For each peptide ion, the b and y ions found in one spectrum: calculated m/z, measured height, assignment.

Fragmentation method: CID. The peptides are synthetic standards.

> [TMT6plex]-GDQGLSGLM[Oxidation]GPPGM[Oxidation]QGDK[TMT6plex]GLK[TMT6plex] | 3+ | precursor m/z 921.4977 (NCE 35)
402.219 25 b2
452.323 100 y4 2+
700.383 12 b5
801.458 25 y11 2+
829.969 38 y12 2+
844.436 12 b7
903.639 12 y4
957.520 12 b8
1104.556 12 b9
1161.577 12 b10
1181.137 12 y19 2+

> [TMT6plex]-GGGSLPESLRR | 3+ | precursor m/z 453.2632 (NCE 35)
175.119 13 y1
266.172 30 y4 2+
331.220 3 y2
379.219 40 y6 2+
401.235 3 b3
435.761 3 y7 2+
488.267 35 b4
507.788 1 y9 2+
531.336 8 y4
536.299 3 y10 2+
592.335 59 b10 2+
601.351 100 b5
660.379 3 y5
757.432 8 y6
827.446 11 b7
1027.562 1 b9

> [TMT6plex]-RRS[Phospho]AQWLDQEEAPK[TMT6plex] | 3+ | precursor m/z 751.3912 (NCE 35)
237.168 3 y2 2+
271.690 1 b2 2+
376.276 19 y1
386.271 3 b1
390.708 3 b4 2+
401.729 3 y5 2+
454.737 7 b5 2+
473.328 48 y2
523.272 1 y7 2+
542.372 4 b2
544.366 23 y3
547.777 14 b6 2+
579.814 5 y8 2+
604.319 25 b7 2+
661.832 100 b8 2+
672.854 12 y9 2+
673.408 25 y4
709.371 11 b3
725.861 29 b9 2+
736.883 12 y10 2+
772.401 4 y11 2+
780.408 4 b4
790.383 21 b10 2+
802.451 14 y5
854.904 27 b11 2+
855.901 8 y12 2+
890.422 44 b12 2+
908.466 4 b5
930.509 60 y6
933.951 5 y13 2+
938.949 3 b13 2+
1045.536 12 y7
1158.620 5 y8
1322.657 4 b8
1344.700 12 y9

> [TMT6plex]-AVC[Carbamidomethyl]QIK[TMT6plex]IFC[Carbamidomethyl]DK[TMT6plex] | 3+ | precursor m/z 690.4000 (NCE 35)
301.207 8 b1
376.276 46 y1
400.276 9 b2
491.303 6 y2
560.306 4 b3
579.857 38 b6 2+
634.875 19 y6 2+
636.399 40 b7 2+
651.333 15 y3
709.933 18 b8 2+
755.447 5 y8 2+
789.949 8 b9 2+
798.402 26 y4
801.449 6 b5
835.462 26 y9 2+
847.462 100 b10 2+
884.996 23 y10 2+
911.486 18 y5
1158.707 1 b6
1268.744 2 y6
1271.791 2 b7

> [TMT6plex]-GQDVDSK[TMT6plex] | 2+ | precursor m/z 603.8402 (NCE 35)
287.192 3 b1
376.276 7 y1
415.250 6 b2
463.308 100 y2
530.277 69 b3
578.335 13 y3
629.346 6 b4
677.403 50 y4
744.373 93 b5
792.430 7 y5
831.405 3 b6
920.489 2 y6

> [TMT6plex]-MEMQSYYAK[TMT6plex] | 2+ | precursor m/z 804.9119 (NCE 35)
361.211 30 b1
376.276 70 y1
447.313 41 y2
490.253 84 b2
610.376 59 y3
621.294 50 b3
749.352 66 b4
773.440 100 y4
836.384 34 b5
860.472 63 y5
988.530 50 y6
999.448 48 b6
1119.571 63 y7
1162.511 40 b7
1233.548 49 b8
1248.613 38 y8

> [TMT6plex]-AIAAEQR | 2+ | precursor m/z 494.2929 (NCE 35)
175.119 15 y1
252.132 2 y4 2+
287.651 4 y5 2+
301.207 9 b1
303.178 81 y2
344.193 4 y6 2+
414.291 13 b2
432.220 5 y3
503.257 3 y4
556.366 23 b4
574.294 9 y5
685.408 100 b5
687.378 15 y6
813.467 14 b6

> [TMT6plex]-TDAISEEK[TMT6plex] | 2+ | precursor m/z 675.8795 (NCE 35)
331.218 11 b1
376.276 41 y1
417.742 1 y5 2+
446.245 96 b2
505.318 35 y2
517.282 32 b3
630.366 43 b4
634.361 16 y3
717.398 13 b5
721.393 63 y4
834.477 25 y5
846.441 25 b6
905.514 100 y6
975.483 35 b7
1020.541 26 y7

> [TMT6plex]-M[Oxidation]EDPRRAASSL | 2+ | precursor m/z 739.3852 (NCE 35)
429.251 5 y8 2+
506.248 4 b2
551.286 1 y10 2+
586.806 1 b8 2+
604.341 3 y6
621.275 62 b3
630.322 2 b9 2+
673.838 5 b10 2+
718.328 3 b4
857.495 100 y8
972.522 6 y9

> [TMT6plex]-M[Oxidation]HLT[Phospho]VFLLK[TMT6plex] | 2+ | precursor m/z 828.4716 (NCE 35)
375.260 1 y4 2+
376.276 40 y1
377.206 19 b1
424.794 2 y5 2+
454.219 1 b5 2+
489.360 28 y2
514.265 11 b2
515.301 2 y6 2+
527.753 3 b6 2+
584.295 3 b7 2+
602.444 30 y3
627.349 28 b3
640.372 71 y8 2+
640.837 6 b8 2+
749.512 100 y4
808.363 10 b4
848.581 84 y5
907.431 6 b5
1029.595 9 y6
1054.499 12 b6
1142.679 7 y7
1167.583 9 b7
1279.738 8 y8
1280.668 19 b8

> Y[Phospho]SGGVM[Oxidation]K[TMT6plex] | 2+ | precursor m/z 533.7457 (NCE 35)
331.069 11 b2
340.204 5 y4 2+
368.715 83 y5 2+
376.276 92 y1
388.090 4 b3
412.231 16 y6 2+
445.112 17 b4
523.311 100 y2
544.180 32 b5
622.380 18 y3
679.401 21 y4
691.216 32 b6
736.422 23 y5